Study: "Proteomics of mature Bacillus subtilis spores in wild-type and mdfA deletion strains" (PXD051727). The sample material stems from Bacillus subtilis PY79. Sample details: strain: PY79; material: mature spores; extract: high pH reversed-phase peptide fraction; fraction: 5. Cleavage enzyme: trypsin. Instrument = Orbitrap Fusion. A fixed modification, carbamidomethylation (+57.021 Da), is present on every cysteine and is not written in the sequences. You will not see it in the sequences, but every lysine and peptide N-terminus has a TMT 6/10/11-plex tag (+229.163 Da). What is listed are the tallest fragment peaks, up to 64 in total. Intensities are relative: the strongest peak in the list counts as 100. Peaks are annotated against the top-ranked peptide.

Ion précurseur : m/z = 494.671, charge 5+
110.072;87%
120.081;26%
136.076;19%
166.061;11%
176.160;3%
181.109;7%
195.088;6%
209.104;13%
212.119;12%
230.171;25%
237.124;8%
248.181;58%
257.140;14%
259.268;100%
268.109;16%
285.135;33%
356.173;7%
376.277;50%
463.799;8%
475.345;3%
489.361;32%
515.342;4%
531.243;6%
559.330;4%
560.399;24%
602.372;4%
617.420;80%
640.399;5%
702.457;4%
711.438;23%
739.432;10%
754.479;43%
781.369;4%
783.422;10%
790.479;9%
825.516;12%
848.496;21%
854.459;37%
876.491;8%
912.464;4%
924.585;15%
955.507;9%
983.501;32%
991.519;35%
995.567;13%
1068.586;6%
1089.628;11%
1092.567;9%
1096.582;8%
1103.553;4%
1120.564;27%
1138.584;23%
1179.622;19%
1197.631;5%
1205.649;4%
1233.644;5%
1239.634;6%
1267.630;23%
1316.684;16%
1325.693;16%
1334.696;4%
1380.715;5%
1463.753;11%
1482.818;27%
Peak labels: y1+ 376.277; y2+ 489.361; y3+ 560.399; y4+ 617.420; y5+ 754.479; y6+ 825.516; y8+ 1089.628; b8+ 1138.584; b9+ 1267.630; b10+ 1380.715; y12-H2O++ 783.422; b11-H2O+ 1463.753; a9+ 1239.634; int HA-CO 181.109; int HG 195.088; int HA 209.104; immonium H 110.072; immonium F 120.081; immonium Y 136.076; intact tag 230.171
Plausible peptides:
* FHALTSHDEITYAHGALK [confident]
Modifications: only the fixed ones | Molecular formula: C107[13C]8H175N27[15N]2O31 | Calculated monoisotopic mass: 2468.3218 Da | Cleavages seen: 9 of 17 | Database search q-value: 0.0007 | Stretches of unproven order: F1-D8, T11-Y12